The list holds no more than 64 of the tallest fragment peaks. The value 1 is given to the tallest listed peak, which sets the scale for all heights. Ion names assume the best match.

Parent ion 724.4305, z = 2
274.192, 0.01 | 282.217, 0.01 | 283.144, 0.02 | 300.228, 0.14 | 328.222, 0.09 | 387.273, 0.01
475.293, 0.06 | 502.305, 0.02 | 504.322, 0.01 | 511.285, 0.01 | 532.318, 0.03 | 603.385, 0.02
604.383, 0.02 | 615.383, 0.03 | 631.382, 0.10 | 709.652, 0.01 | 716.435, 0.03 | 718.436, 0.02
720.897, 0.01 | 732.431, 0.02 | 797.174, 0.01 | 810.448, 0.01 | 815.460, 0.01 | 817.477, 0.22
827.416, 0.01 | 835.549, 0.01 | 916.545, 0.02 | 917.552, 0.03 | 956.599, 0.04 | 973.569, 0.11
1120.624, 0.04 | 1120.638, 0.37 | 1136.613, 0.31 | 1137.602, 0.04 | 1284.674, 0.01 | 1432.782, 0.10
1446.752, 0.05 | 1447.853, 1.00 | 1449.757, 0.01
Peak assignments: 274.192 is y2 | 300.228 is a2 | 328.222 is b2 | 387.273 is y3 | 475.293 is b3 | 502.305 is y4 | 504.322 is a4 | 532.318 is b4 | 603.385 is a5 | 615.383 is y5 | 631.382 is b5 | 716.435 is y6 | 732.431 is b6 | 815.460 is b7-H2O | 817.477 is y7 | 916.545 is y8 | 973.569 is y9 | 1120.638 is y10 | 1447.853 is p
Likeliest peptide: K(hib)IFGVTTLDIVR
Match confidence: fairly high, 90%
Mods: hydroxyisobutyrylation on K1; Elemental formula: C67H114N16O19; Precursor error: +1.3 ppm; Matched intensity: 74%; Bonds covered: 9 of 11; Protein match: Malate dehydrogenase, mitochondrial (Mdh2, P08249); Protein's organism: Mus musculus; Peptide ends: one end was not made by the enzyme

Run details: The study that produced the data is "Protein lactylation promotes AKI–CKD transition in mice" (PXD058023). Organism of origin: Mus musculus. Enzymatic digestion was performed using trypsin. Instrument: timsTOF Pro. Processing: isotope clusters collapsed and converted to charge 1; other peaks left as measured.